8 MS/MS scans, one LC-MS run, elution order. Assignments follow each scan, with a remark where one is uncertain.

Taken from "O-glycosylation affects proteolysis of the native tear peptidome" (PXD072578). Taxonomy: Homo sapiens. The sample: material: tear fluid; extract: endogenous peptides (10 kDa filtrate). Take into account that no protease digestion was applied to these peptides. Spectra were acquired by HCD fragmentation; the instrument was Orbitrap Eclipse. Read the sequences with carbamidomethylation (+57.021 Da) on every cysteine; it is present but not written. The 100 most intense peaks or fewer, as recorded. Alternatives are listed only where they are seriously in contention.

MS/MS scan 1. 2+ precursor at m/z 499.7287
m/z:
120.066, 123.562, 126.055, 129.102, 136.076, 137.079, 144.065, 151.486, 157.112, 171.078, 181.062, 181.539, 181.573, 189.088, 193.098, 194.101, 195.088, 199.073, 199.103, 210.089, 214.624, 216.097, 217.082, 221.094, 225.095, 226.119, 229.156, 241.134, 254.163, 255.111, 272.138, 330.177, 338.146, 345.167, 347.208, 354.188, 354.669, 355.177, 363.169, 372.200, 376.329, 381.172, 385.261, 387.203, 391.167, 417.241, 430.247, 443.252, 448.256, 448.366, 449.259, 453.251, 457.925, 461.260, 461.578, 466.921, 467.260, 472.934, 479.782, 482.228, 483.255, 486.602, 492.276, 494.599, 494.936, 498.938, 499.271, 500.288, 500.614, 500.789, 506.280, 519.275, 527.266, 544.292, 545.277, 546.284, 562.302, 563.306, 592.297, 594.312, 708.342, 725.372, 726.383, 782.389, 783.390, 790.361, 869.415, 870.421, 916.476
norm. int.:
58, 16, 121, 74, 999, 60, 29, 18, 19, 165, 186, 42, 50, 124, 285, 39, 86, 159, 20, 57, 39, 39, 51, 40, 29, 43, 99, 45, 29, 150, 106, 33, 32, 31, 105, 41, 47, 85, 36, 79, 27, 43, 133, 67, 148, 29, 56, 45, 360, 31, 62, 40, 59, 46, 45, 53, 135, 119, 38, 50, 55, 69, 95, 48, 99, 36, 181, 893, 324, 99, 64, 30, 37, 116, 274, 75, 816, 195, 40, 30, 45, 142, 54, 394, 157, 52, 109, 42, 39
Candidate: ESGYNTRAT - 99%
Taxon: Homo sapiens
Assignments: y1 = 120.066; immonium Y = 136.076; immonium Y 13C = 137.079; a2 = 189.088; internal GY-28 = 193.098; internal GY-28 13C = 194.101; b2-18 = 199.073; b2 = 217.082; internal GY = 221.094; y3-17 = 330.177; y3 = 347.208; y6-18(2+) = 354.188; y6-17(2+) = 354.669; y4-18 = 430.247; y4 = 448.256; y4 13C = 449.259; y5-18 = 544.292; y5-17 = 545.277; y5-17 13C = 546.284; y5 = 562.302; y5 13C = 563.306; y6-17 = 708.342; y6 = 725.372; y7 = 782.389; y7 13C = 783.390; b7-18 = 790.361; y8 = 869.415; y8 13C = 870.421

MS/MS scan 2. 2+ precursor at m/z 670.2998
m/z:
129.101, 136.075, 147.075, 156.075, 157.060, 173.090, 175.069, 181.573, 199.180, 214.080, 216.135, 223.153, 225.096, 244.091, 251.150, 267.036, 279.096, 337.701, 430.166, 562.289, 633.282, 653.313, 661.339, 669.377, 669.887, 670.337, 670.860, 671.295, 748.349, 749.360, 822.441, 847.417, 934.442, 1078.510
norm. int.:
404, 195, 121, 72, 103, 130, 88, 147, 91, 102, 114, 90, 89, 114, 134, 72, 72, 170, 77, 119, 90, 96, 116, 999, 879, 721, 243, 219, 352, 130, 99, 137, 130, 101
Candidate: SSSSGSVGESSSKGP - 99%
Taxon: Homo sapiens
Assignments: a2 = 147.075; b2-18 = 157.060; y2 = 173.090; b2 = 175.069; b3-18 = 244.091; y6 = 562.289; y8 = 748.349; y9 = 847.417; y10 = 934.442; y12 = 1078.510

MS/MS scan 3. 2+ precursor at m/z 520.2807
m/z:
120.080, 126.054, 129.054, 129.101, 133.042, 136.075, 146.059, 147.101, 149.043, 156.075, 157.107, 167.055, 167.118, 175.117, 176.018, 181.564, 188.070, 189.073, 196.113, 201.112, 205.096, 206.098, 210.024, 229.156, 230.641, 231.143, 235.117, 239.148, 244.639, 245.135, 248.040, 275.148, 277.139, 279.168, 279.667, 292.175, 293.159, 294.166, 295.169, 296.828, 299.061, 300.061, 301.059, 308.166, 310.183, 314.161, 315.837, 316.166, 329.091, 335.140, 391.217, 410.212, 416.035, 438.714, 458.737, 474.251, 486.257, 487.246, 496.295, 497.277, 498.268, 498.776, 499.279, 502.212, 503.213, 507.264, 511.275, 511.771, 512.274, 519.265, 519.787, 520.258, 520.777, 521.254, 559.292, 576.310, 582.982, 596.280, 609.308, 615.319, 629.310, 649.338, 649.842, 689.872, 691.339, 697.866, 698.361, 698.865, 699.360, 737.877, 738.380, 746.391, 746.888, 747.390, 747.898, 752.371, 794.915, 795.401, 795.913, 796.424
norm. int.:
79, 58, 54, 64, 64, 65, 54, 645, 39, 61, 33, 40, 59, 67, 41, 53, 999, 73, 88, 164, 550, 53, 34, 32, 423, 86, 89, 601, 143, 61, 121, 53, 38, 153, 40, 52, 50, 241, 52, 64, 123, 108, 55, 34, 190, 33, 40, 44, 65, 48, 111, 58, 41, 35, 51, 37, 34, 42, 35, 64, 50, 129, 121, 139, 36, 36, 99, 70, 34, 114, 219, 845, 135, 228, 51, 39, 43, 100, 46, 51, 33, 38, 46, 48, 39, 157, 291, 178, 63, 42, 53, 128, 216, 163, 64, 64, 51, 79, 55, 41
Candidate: no confident match

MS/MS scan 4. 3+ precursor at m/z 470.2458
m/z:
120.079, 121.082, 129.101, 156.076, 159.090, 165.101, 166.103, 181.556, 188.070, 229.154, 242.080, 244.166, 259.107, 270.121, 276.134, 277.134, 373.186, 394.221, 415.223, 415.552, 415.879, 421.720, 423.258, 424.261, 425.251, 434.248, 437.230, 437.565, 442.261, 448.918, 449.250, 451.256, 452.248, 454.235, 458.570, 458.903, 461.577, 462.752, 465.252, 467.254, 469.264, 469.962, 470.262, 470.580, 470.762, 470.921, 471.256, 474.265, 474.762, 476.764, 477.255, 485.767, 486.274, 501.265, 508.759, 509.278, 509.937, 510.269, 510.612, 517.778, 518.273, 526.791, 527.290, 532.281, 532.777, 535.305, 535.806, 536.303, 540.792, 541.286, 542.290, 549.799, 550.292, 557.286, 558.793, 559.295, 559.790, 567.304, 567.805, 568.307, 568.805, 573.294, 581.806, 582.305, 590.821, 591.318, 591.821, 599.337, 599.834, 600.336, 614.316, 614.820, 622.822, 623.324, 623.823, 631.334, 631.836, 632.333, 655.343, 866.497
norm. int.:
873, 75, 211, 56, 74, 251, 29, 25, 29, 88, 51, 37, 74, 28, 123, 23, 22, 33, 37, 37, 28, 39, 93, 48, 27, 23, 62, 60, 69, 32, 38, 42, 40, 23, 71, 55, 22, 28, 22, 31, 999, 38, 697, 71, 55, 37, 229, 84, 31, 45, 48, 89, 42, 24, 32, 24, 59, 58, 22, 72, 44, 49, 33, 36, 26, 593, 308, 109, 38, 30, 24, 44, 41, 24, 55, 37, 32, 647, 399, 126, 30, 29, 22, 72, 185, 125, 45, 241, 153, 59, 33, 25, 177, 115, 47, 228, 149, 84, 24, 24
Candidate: unknown

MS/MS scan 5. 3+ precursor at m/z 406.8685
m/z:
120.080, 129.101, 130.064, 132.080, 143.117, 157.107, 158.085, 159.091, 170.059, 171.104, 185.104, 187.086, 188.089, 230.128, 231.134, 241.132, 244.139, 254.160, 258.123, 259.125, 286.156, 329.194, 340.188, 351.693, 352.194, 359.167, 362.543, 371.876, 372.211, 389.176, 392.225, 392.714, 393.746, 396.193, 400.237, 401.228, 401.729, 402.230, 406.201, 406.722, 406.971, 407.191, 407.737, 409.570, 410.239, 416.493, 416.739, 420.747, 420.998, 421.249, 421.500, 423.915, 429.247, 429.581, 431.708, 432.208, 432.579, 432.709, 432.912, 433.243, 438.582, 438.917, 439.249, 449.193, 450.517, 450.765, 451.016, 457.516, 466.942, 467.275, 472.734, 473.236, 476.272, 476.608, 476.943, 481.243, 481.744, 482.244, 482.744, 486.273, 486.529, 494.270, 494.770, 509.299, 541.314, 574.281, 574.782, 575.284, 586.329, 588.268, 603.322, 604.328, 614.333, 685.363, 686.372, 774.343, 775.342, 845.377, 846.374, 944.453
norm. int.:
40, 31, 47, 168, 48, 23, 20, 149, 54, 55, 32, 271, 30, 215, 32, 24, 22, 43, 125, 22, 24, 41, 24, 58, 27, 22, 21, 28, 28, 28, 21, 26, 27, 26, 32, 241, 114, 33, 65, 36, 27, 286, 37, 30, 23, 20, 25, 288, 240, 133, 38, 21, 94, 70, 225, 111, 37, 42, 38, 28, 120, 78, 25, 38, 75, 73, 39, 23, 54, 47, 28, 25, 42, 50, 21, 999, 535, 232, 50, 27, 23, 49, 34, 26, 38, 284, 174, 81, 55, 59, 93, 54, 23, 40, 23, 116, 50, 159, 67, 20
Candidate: AWVAWRNRC - 98%
Assignments: immonium W = 159.091; a2 = 230.128; a2 13C = 231.134; b2 = 258.123; b2 13C = 259.125; internal WV = 286.156; a3 = 329.194; y5(2+) = 396.193; y6(2+) = 431.708; y6(2+) 13C = 432.208; y6(2+) 13C2 = 432.709; y3 = 449.193; y7(2+) = 481.243; y7(2+) 13C = 481.744; y7(2+) 13C2 = 482.244; y7(2+) 13C3 = 482.744; y8(2+) = 574.281; y8(2+) 13C = 574.782; y8(2+) 13C2 = 575.284; y4-17 = 588.268; y5-17 = 774.343; y5-17 13C = 775.342; y6-17 = 845.377; y6-17 13C = 846.374; y7-17 = 944.453

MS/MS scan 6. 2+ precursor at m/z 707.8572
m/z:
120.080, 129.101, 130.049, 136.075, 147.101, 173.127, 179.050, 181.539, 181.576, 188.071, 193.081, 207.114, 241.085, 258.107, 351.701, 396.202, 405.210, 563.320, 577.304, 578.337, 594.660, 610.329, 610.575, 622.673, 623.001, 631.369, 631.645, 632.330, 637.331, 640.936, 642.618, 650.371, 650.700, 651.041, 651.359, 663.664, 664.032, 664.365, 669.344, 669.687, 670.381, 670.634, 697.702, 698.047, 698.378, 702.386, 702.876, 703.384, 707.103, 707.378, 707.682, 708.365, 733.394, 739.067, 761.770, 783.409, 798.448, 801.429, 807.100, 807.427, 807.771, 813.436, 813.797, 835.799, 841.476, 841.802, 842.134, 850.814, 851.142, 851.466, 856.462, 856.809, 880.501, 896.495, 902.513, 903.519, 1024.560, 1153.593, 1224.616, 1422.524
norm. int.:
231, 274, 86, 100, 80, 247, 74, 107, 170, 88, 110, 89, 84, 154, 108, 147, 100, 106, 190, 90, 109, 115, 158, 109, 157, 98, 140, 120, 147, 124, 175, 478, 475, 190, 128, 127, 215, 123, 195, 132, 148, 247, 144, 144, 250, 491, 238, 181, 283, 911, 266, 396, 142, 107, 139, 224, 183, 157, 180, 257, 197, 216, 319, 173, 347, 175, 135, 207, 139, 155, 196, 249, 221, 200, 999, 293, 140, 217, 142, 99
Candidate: unidentified

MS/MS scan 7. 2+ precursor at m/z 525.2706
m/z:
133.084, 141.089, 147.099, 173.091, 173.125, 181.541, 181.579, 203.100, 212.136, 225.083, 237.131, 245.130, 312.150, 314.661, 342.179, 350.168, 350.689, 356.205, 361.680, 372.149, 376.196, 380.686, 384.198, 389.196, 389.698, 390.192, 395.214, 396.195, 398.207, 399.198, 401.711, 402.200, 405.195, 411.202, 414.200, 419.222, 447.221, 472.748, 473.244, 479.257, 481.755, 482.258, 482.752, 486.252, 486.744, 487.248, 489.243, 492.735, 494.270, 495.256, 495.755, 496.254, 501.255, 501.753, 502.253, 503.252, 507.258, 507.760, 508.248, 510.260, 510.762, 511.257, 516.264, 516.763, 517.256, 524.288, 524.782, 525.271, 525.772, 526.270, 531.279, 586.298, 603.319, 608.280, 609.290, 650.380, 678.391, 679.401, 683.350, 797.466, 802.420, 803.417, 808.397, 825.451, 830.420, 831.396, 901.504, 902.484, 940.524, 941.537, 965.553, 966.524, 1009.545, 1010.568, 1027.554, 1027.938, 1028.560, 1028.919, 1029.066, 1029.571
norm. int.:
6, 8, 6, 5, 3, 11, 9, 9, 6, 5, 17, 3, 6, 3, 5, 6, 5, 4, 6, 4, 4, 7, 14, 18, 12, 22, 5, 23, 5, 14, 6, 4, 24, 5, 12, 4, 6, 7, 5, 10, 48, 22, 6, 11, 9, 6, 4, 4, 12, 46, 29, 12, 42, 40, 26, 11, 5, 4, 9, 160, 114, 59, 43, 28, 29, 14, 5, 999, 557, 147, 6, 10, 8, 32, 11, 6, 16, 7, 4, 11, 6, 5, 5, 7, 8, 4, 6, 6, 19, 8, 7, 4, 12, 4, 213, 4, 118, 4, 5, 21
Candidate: unidentified

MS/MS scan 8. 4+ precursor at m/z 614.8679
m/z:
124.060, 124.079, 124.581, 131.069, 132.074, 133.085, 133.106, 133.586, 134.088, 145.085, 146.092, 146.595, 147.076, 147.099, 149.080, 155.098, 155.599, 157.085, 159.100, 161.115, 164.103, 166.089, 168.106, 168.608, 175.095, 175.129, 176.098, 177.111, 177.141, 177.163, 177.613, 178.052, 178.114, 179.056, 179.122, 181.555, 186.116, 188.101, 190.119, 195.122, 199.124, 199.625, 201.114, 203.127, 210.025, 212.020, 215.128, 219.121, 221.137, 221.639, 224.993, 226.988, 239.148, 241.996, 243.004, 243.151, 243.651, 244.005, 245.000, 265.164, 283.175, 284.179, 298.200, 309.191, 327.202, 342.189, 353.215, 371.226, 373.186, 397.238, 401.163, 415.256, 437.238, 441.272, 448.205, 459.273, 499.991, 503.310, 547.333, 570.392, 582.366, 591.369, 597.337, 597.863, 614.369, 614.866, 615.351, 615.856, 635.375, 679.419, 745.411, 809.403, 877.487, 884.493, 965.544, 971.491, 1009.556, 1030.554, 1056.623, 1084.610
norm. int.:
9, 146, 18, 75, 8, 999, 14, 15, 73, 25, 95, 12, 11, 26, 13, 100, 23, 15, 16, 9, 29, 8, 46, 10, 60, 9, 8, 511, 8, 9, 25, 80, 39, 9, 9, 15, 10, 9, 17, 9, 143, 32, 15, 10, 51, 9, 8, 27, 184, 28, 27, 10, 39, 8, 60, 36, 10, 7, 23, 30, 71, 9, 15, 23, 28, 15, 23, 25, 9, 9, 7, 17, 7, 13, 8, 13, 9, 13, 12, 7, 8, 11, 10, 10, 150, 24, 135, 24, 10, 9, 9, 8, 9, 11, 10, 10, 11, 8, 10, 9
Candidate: no peptide assigned